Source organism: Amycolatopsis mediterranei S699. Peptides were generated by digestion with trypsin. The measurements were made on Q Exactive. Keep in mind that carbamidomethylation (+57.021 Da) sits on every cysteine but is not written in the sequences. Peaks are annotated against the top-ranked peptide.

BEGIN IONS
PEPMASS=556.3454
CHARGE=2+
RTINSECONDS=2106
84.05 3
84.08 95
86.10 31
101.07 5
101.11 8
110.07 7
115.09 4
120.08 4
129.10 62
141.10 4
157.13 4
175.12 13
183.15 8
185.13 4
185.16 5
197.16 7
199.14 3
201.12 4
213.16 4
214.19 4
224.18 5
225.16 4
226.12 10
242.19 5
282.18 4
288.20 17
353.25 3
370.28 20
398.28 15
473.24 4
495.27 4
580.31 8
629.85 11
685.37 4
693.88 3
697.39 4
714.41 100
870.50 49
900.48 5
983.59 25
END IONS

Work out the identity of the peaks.
175.12 [y1 +R]; 288.20 [y2 +L]; 714.41 [y6]; 870.50 [y8 +GV]; 983.59 [y9 +L]; 242.19 [b2 +KL]; 398.28 [b4 +GV]; 224.18 [b2-H2O]; 225.16 [b2-NH3]; 282.18 [b3-NH3]; 101.11 [a1]; 214.19 [a2]; 370.28 [a4]; 201.12 [int VT]; 84.05 [imm(E-H2O)]; 84.08 [imm(K-NH3)]; 86.10 [imm(L/I)]

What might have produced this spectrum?
KLGVPVTELR [0.99]